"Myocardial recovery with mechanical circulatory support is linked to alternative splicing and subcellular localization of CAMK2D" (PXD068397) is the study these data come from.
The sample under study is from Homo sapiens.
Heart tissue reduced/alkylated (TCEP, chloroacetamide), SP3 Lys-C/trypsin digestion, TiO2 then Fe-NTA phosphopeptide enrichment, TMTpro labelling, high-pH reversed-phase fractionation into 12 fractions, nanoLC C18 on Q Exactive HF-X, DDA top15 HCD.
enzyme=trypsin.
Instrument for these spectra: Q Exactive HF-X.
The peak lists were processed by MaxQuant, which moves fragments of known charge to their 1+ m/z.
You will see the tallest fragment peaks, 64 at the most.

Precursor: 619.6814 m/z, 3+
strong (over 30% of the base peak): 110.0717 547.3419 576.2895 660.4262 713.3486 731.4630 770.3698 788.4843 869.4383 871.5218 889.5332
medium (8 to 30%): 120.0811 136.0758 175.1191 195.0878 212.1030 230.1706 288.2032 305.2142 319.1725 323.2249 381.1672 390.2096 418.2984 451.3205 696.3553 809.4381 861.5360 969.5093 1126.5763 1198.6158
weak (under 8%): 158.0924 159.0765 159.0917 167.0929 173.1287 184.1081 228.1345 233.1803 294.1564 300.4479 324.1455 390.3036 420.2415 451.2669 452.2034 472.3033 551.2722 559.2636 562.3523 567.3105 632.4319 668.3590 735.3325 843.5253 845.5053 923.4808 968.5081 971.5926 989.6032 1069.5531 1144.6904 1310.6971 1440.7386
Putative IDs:
1) [+304.2071]-LEIAGTVVGHWAGSR [99%]
Modified residues: a TMTpro tag on the N-terminus; Elemental formula: C77[13C]7H134N22[15N]2O23; Calculated mass: 1856.0229 Da; Error: -0.3 ppm; Share of listed intensity explained: 78%; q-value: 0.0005; From protein: Constitutive coactivator of PPAR-gamma-like protein 1 (FAM120A, Q9NZB2); Position in protein: 947-961
Identified fragments: y1 = 175.1191; y3 = 319.1725; y4 = 390.2096; y5 = 576.2895; y6 = 713.3486; y7 = 770.3698; y8 = 869.4383; y9 = 968.5081; y10 = 1069.5531; y11 = 1126.5763; y13 = 1310.6971; b1 = 418.2984; b2 = 547.3419; b3 = 660.4262; b4 = 731.4630; b5 = 788.4843; b6 = 889.5332; b9 = 1144.6904; y1-NH3 = 158.0924; y5-NH3 = 559.2636; b6-H2O = 871.5218; a1 = 390.3036; a3 = 632.4319; a6 = 861.5360; internal GT = 159.0765; internal GH-CO = 167.0929; internal GH = 195.0878; internal VGH = 294.1564; internal HW = 324.1455; internal GHW = 381.1672; internal GHWA = 452.2034; imm(H) = 110.0717; imm(W) = 159.0917; tag ion = 305.2142